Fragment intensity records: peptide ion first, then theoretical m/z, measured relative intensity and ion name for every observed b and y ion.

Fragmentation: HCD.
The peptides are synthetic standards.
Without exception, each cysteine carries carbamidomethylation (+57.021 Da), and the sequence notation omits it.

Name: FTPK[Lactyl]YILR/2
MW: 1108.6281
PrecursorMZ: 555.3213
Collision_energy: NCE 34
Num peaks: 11
175.119 12 y_1
249.123 10 b_2
288.203 4 y_2
382.737 2 y_5++
401.287 5 y_3
431.263 73 y_6++
481.787 3 y_7++
564.350 32 y_4
764.466 25 y_5
861.519 100 y_6
962.567 2 y_7

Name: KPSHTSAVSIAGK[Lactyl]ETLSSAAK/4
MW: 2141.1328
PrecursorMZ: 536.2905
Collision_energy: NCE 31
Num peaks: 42
145.097 1 y_3++
147.113 100 y_1
218.150 22 y_2
226.155 3 b_2
237.126 1 b_7+++
270.149 7 b_8+++
288.671 3 y_6++
289.187 17 y_3
313.187 3 b_3
319.666 6 b_6++
339.195 11 y_7++
355.185 21 b_7++
376.219 22 y_4
404.719 22 b_8++
448.235 54 b_9++
450.246 1 b_4
463.251 75 y_5
504.777 36 b_10++
531.289 6 y_16+++
540.296 41 b_11++
551.294 13 b_5
567.804 2 y_11++
568.807 14 b_12++
576.335 43 y_6
638.326 9 b_6
642.337 7 b_19+++
668.865 13 b_13++
677.383 73 y_7
709.363 17 b_7
796.430 2 y_16++
806.425 78 y_8
808.431 27 b_8
840.452 2 b_16++
895.463 17 b_9
1006.542 7 y_9
1007.526 4 y_20++
1008.547 9 b_10
1063.563 10 y_10
1079.584 4 b_11
1134.600 3 y_11
1136.606 13 b_12
1465.765 1 b_14

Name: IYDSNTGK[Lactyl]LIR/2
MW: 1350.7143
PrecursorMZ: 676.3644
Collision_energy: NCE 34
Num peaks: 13
175.119 19 y_1
277.155 10 b_2
288.203 6 y_2
392.182 6 b_3
401.287 8 y_3
479.214 1 b_4
601.403 3 y_4
658.425 21 y_5
759.472 19 y_6
873.515 15 y_7
960.547 42 y_8
1075.574 100 y_9
1238.638 33 y_10

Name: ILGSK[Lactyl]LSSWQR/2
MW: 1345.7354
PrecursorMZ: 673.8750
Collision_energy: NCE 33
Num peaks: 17
175.119 22 y_1
227.175 24 b_2
284.197 5 b_3
303.178 5 y_2
488.764 2 y_7++
489.257 7 y_3
532.280 2 y_8++
560.791 2 y_9++
571.345 4 b_5
576.289 12 y_4
617.333 4 y_10++
663.321 53 y_5
776.405 45 y_6
976.521 17 y_7
1063.553 15 y_8
1120.575 100 y_9
1233.659 10 y_10

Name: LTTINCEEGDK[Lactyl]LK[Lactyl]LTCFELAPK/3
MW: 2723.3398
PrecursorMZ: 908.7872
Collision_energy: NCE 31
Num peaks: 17
147.113 47 y_1
215.139 17 b_2
244.166 100 y_2
316.187 7 b_3
428.287 14 y_4
432.718 2 y_7++
539.784 1 y_9++
543.314 5 b_5
557.329 15 y_5
704.398 20 y_6
823.901 2 b_13++
864.428 35 y_7
930.967 2 b_15++
946.987 2 y_15++
1018.451 5 b_9
1205.087 2 y_19++
1278.676 2 y_10

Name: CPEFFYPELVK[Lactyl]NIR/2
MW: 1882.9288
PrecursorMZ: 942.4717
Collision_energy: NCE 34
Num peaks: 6
175.119 93 y_1
288.203 18 y_2
1040.610 100 y_8
1203.673 67 y_9
1350.742 49 y_10
1497.810 22 y_11

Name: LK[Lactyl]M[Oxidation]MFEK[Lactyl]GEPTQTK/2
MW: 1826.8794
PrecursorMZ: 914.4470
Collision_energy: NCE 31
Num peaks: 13
147.113 29 y_1
248.160 10 y_2
314.207 94 b_2
376.219 24 y_3
461.243 100 b_3
574.320 97 y_5
703.362 12 y_6
757.847 3 y_12++
760.384 54 y_7
868.394 8 b_6
960.500 17 y_8
1068.510 1 b_7
1089.542 12 y_9

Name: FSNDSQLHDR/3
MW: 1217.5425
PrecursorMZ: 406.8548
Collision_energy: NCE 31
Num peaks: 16
175.119 100 y_1
214.106 10 y_3++
235.108 28 b_2
270.648 3 y_4++
290.146 53 y_2
378.193 28 y_6++
427.205 98 y_3
435.707 43 y_7++
464.178 3 b_4
492.728 59 y_8++
536.244 74 y_9++
540.289 62 y_4
668.347 30 y_5
755.379 48 y_6
870.406 49 y_7
984.449 1 y_8

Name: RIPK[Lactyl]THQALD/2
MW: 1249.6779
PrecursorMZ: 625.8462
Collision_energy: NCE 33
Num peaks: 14
247.129 4 y_2
270.192 8 b_2
403.238 22 b_6++
446.225 2 y_4
467.267 100 b_7++
502.785 89 b_8++
559.327 15 b_9++
567.361 8 b_4
583.283 3 y_5
668.409 12 b_5
805.468 33 b_6
933.526 4 b_7
981.500 5 y_8
1004.564 2 b_8

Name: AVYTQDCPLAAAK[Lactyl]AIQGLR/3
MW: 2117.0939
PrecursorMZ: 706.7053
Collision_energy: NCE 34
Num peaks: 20
171.113 17 b_2
175.119 43 y_1
288.203 10 y_2
334.176 7 b_3
345.224 38 y_3
429.264 6 y_7++
435.224 6 b_4
473.283 37 y_4
563.282 3 b_5
586.367 53 y_5
657.404 100 y_6
678.309 4 b_6
857.520 55 y_7
892.970 2 y_16++
928.557 52 y_8
935.393 3 b_8
999.595 52 y_9
1070.632 37 y_10
1183.716 3 y_11
1280.769 18 y_12